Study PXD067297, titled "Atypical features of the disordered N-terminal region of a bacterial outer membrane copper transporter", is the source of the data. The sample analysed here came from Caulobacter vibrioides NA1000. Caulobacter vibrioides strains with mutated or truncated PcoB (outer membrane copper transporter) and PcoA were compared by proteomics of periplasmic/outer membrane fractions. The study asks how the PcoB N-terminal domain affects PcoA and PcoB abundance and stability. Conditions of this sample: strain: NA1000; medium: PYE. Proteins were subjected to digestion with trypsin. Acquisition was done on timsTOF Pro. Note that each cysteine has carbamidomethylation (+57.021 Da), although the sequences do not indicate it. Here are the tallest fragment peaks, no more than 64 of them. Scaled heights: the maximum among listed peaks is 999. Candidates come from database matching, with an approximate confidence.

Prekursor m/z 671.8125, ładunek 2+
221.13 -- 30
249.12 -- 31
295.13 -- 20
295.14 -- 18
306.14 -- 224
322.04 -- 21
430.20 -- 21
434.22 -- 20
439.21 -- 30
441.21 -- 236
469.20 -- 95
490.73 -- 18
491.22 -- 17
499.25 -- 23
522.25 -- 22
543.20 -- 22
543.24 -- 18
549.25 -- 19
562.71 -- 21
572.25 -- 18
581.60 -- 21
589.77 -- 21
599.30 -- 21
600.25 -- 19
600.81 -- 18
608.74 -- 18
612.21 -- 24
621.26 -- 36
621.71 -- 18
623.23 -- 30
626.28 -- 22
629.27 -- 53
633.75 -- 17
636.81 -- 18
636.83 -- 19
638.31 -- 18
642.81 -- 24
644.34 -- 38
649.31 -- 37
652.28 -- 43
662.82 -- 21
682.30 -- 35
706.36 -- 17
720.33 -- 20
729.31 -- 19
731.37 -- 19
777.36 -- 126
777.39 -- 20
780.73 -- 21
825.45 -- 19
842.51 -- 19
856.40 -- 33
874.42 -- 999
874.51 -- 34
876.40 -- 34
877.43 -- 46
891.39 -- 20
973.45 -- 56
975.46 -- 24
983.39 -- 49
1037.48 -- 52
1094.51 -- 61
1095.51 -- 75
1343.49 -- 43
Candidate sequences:
  TFGYPGASQMQR: 99%
Error: -2.3 ppm | Bond coverage: 7 of 11 | Organism: Caulobacter vibrioides | Order taken from the database: T1-F2, S8-Q9, M10-R12
Annotated peaks:
221.13 -- 30 a2
249.12 -- 31 b2
295.13 -- 20 unassigned
295.14 -- 18 unassigned
306.14 -- 224 b3
322.04 -- 21 unassigned
430.20 -- 21 unassigned
434.22 -- 20 y3
439.21 -- 30 unassigned
441.21 -- 236 internal PGASQ
469.20 -- 95 unassigned
490.73 -- 18 unassigned
491.22 -- 17 unassigned
499.25 -- 23 unassigned
522.25 -- 22 unassigned
543.20 -- 22 unassigned
543.24 -- 18 unassigned
549.25 -- 19 unassigned
562.71 -- 21 unassigned
572.25 -- 18 internal PGASQM
581.60 -- 21 unassigned
589.77 -- 21 unassigned
599.30 -- 21 unassigned
600.25 -- 19 unassigned
600.81 -- 18 unassigned
608.74 -- 18 unassigned
612.21 -- 24 unassigned
621.26 -- 36 unassigned
621.71 -- 18 unassigned
623.23 -- 30 unassigned
626.28 -- 22 unassigned
629.27 -- 53 unassigned
633.75 -- 17 unassigned
636.81 -- 18 unassigned
636.83 -- 19 unassigned
638.31 -- 18 unassigned
642.81 -- 24 unassigned
644.34 -- 38 unassigned
649.31 -- 37 y5
652.28 -- 43 unassigned
662.82 -- 21 parent-H2O++
682.30 -- 35 unassigned
706.36 -- 17 unassigned
720.33 -- 20 y6
729.31 -- 19 unassigned
731.37 -- 19 unassigned
777.36 -- 126 y7
777.39 -- 20 unassigned
780.73 -- 21 unassigned
825.45 -- 19 unassigned
842.51 -- 19 unassigned
856.40 -- 33 y8-H2O
874.42 -- 999 y8
874.51 -- 34 unassigned
876.40 -- 34 unassigned
877.43 -- 46 unassigned
891.39 -- 20 b9-H2O
973.45 -- 56 unassigned
975.46 -- 24 unassigned
983.39 -- 49 unassigned
1037.48 -- 52 y9
1094.51 -- 61 y10
1095.51 -- 75 y10 13C
1343.49 -- 43 unassigned